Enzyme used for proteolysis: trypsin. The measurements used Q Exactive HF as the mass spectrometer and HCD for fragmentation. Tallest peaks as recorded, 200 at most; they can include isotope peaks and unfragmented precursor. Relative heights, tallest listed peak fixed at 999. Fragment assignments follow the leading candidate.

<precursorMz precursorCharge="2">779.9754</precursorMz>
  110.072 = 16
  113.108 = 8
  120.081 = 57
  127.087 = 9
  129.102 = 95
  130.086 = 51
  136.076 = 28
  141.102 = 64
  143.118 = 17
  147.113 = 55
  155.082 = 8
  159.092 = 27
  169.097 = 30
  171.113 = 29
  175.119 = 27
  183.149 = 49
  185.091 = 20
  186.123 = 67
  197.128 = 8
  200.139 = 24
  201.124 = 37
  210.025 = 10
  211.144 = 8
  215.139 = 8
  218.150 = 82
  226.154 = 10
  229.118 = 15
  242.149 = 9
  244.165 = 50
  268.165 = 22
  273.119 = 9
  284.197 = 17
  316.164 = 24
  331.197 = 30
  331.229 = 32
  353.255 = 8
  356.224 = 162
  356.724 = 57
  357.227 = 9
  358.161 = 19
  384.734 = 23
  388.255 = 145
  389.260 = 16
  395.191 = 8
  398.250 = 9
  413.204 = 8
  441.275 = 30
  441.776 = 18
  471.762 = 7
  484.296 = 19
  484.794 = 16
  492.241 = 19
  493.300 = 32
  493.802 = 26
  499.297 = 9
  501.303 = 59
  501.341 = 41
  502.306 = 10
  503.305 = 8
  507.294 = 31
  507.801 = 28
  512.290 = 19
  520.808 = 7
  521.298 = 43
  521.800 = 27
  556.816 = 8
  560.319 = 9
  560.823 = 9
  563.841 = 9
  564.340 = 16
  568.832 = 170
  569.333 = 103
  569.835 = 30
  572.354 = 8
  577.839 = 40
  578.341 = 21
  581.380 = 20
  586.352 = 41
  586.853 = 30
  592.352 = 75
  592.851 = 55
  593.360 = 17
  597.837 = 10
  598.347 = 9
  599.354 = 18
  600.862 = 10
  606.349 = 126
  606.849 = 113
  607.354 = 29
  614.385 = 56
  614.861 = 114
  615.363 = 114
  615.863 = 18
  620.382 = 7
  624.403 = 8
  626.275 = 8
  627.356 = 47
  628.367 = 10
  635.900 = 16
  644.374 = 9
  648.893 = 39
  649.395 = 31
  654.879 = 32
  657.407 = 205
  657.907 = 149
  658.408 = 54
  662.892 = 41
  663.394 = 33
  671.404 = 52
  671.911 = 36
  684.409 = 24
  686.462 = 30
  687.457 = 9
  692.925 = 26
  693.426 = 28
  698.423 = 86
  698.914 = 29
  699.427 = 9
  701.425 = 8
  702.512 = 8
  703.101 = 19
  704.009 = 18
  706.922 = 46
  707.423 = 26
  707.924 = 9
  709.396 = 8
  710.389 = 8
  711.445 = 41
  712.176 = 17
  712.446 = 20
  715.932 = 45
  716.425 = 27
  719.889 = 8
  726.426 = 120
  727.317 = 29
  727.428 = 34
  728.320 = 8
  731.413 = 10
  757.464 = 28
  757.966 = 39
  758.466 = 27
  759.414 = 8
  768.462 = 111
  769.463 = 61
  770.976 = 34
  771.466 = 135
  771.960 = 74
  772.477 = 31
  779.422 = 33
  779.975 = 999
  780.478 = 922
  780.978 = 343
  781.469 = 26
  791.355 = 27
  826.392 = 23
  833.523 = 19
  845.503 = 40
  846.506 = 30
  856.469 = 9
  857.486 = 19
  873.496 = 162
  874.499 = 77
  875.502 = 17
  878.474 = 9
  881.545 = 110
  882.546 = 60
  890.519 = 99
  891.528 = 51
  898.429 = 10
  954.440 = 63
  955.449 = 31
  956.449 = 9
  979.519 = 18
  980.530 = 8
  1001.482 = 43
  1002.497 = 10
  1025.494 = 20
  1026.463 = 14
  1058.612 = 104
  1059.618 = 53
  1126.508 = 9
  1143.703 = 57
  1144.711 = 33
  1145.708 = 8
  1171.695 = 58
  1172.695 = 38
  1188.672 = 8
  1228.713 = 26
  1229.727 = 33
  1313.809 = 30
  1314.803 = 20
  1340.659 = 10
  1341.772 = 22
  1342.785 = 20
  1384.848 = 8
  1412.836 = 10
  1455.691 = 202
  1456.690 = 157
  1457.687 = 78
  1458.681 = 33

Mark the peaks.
{"147.11": "y1", "218.15": "y2", "388.26": "y4", "501.34": "y5", "686.46": "y6", "833.52": "y7", "398.25": "b3", "499.30": "b4", "627.36": "b5", "726.43": "b6", "873.50": "b7", "1058.61": "b8", "1171.70": "b9", "586.35": "b9^2", "1228.71": "b10", "614.86": "b10^2", "671.40": "b11^2", "1412.84": "b12", "706.92": "b12^2", "129.10": "y1-18", "130.09": "y1-17", "200.14": "y2-18", "201.12": "y2-17", "572.35": "y10-18^2", "692.93": "y12-18^2", "709.40": "b6-17", "856.47": "b7-17", "520.81": "b8-18^2", "521.30": "b8-17^2", "577.84": "b9-17^2", "606.35": "b10-17^2", "662.89": "b11-17^2", "845.50": "a7", "1143.70": "a9", "1384.85": "a12", "770.98": "parent-18^2", "771.47": "parent-17^2", "779.98": "parent^2", "242.15": "internal-GLA", "284.20": "internal-LGL", "560.32": "internal-QVFK[+57.0215]", "120.08": "imm(F)", "389.26": "y4 13C", "521.80": "b8-17^2 13C", "578.34": "b9-17^2 13C", "586.85": "b9^2 13C", "606.85": "b10-17^2 13C", "607.35": "b10-17^2 13C2", "615.36": "b10^2 13C", "615.86": "b10^2 13C2", "663.39": "b11-17^2 13C", "671.91": "b11^2 13C", "693.43": "y12-18^2 13C", "707.42": "b12^2 13C", "707.92": "b12^2 13C2", "727.43": "b6 13C", "780.48": "parent^2 13C", "780.98": "parent^2 13C2", "846.51": "a7 13C", "874.50": "b7 13C", "875.50": "b7 13C2", "1059.62": "b8 13C", "1144.71": "a9 13C", "1145.71": "a9 13C2", "1172.70": "b9 13C"}

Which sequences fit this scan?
{"RLQTQVFK[+57.0215]LGLAK": 0.90}

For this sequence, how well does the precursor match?
The calculated m/z is 779.9750, so the error is +0.5 ppm.